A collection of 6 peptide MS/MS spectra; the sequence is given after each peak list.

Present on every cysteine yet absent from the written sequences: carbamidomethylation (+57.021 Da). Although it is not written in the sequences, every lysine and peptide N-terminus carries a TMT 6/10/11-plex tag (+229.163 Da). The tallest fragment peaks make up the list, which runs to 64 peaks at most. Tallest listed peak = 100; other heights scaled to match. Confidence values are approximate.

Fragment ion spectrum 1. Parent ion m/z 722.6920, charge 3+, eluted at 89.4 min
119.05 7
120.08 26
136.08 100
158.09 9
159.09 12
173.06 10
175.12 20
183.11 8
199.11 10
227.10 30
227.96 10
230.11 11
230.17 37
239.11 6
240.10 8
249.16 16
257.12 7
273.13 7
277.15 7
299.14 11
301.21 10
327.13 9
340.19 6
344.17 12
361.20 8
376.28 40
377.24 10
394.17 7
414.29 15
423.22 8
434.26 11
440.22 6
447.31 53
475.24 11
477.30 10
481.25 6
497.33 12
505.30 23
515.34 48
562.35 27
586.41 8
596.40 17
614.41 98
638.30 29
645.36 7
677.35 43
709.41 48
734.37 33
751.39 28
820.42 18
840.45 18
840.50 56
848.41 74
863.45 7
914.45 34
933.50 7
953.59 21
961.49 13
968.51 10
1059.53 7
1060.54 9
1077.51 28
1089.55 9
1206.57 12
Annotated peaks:
  120.08 immonium F
  136.08 immonium Y
  158.09 y1-NH3
  159.09 immonium W
  173.06 int(GD)
  175.12 y1
  230.17 cleaved tag
  249.16 int(YL-CO)
  277.15 int(YL)
  299.14 int(YY-CO)
  327.13 int(YY)
  344.17 y2-NH3
  361.20 y2
  377.24 b1
  434.26 b2
  440.22 int(YYL)
  475.24 y3
  477.30 a3
  505.30 b3
  638.30 y4
  677.35 b5
  734.37 b6
  751.39 y5
  820.42 a7
  848.41 b7
  914.45 y6
  933.50 a8
  961.49 b8
  1077.51 y7
  1089.55 b9
Shortlist: {"FGAGDGNLQYYLYNWR": "very high"}

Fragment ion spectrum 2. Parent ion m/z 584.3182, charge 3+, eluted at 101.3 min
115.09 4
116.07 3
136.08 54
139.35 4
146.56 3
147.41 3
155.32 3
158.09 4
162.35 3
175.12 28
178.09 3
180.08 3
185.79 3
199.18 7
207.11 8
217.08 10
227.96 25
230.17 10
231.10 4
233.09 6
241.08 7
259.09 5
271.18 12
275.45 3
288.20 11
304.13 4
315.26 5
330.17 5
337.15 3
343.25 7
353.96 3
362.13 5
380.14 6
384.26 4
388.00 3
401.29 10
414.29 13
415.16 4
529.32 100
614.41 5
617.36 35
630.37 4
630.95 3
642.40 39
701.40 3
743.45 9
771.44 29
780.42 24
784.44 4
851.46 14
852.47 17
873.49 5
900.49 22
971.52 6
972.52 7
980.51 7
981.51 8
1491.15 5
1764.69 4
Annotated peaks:
  136.08 immonium Y
  158.09 y1-NH3
  175.12 y1
  217.08 int(SE)
  230.17 cleaved tag
  231.10 int(EE-CO)
  241.08 int(EE-H2O)
  259.09 int(EE)
  271.18 y2-NH3
  288.20 y2
  315.26 a1
  330.17 int(SEL)
  343.25 b1
  362.13 int(YSE-H2O)
  380.14 int(YSE)
  384.26 y3-NH3
  401.29 y3
  414.29 b2
  529.32 b3
  614.41 a4
  617.36 y5
  642.40 b4
  743.45 a5
  771.44 b5
  780.42 y6
  851.46 y7
  900.49 b6
  971.52 b7
  972.52 b7 isotope
  980.51 y8
  981.51 y8 isotope
Shortlist: {"LADLEEAYSELLR": "very high"}

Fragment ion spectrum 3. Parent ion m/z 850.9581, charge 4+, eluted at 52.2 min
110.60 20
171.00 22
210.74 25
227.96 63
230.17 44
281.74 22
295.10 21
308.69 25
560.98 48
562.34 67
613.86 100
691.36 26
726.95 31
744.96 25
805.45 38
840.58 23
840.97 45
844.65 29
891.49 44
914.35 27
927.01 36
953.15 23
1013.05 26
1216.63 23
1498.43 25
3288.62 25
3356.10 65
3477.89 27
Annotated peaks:
  230.17 cleaved tag
  562.34 y3
  613.86 b8++
  805.45 b12++
  840.97 b13++
  891.49 b14++
  927.01 b15++
  1013.05 b17++
Shortlist: {"VAEDGAPKPATNATAATATATNEQVGEK": "high"}

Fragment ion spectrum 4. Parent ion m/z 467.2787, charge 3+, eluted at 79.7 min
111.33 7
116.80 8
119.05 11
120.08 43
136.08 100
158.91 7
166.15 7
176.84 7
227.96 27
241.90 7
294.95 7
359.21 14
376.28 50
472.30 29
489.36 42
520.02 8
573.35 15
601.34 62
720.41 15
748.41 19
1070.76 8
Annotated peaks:
  120.08 immonium F
  136.08 immonium Y
  359.21 b1
  376.28 y1
  472.30 b2
  489.36 y2
  573.35 a3
  601.34 b3
  720.41 a4
  748.41 b4
Shortlist: {"ELEFYLK": "very high"}

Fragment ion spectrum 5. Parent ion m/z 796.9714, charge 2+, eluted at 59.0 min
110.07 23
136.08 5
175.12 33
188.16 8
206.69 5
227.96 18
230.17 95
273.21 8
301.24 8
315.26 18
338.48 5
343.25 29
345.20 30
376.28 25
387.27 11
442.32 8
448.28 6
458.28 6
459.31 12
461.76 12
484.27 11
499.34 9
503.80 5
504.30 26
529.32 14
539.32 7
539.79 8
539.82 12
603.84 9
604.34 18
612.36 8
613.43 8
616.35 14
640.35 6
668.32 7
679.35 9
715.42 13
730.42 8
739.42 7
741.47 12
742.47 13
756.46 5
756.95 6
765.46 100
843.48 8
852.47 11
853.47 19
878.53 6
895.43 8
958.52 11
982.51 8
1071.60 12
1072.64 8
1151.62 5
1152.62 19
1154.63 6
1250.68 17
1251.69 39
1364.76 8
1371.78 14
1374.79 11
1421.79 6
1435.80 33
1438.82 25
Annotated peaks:
  110.07 immonium H
  175.12 y1
  230.17 cleaved tag
  315.26 a1
  343.25 b1
  387.27 y3
  442.32 b2
  499.34 b3
  503.80 b7++
  539.32 b8++
  603.84 b9++
  715.42 y6
  741.47 b5
  852.47 y7
  878.53 b6
  1151.62 y10
  1250.68 y11
Shortlist: {"IVGIEHQAELVR": "very high"}

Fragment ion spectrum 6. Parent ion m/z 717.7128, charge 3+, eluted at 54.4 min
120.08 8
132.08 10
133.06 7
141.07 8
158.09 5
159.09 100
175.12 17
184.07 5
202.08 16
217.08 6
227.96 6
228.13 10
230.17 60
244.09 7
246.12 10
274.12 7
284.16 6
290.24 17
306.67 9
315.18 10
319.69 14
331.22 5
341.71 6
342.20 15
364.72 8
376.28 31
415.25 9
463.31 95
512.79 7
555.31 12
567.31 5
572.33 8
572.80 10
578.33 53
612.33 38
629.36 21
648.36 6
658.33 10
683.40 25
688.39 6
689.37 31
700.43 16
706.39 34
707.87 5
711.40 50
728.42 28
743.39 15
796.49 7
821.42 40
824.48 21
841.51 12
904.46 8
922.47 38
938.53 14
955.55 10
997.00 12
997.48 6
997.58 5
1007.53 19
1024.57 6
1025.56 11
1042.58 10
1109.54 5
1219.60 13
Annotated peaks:
  120.08 immonium F
  158.09 y1-NH3
  175.12 y1
  230.17 cleaved tag
  331.22 b1
  572.80 b8++
  648.36 b4
  658.33 b10++
  707.87 b11++
  743.39 b12++
  1007.53 y10
  1219.60 y12
Shortlist: {"TMSVQRPDGNVAFSSAVR": "high"}

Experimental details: The sample is from Drosophila melanogaster. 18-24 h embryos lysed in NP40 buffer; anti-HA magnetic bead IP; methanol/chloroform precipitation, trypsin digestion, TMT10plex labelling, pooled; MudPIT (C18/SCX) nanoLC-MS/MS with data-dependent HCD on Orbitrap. Recorded for this sample: material: embryos; time: 18-24 h after egg laying; extract: anti-HA immunoprecipitation; mixed conditions: BRWD3-HA IP and Oregon-R control IP, 3 replicates each. Peptides were produced with trypsin as the protease. Fragmentation was carried out by HCD, with Orbitrap Fusion as the instrument.